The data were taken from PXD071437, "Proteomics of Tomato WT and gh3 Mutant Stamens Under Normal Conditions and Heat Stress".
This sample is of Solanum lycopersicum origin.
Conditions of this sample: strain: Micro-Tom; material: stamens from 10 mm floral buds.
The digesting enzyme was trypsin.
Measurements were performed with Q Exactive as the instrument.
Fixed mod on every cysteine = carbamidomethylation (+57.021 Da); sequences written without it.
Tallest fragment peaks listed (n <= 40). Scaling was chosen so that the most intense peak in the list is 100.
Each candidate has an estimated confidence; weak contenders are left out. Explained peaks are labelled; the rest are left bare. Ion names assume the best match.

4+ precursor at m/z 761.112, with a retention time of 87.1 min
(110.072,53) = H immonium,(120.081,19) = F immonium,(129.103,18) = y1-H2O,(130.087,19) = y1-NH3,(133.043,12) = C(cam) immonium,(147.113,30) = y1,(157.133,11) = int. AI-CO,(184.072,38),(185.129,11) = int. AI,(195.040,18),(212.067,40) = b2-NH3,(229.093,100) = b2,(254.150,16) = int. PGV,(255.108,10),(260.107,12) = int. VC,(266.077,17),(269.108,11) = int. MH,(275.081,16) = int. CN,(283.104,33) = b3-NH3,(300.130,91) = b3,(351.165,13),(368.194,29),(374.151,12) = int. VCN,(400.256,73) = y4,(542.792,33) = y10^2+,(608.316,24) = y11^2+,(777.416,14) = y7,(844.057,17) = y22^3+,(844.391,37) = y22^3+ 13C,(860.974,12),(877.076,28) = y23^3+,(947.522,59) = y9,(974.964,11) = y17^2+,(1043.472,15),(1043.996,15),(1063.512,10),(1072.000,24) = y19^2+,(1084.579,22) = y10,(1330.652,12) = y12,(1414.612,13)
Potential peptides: {"NNAIVCNIGHFDNEIDMHGLETFPGVK": 0.99}
PTMs: only the fixed ones; Calculated monoisotopic mass: 3040.4171 Da; Matched intensity: 82%; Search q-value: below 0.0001; Observed mass: 3040.419 Da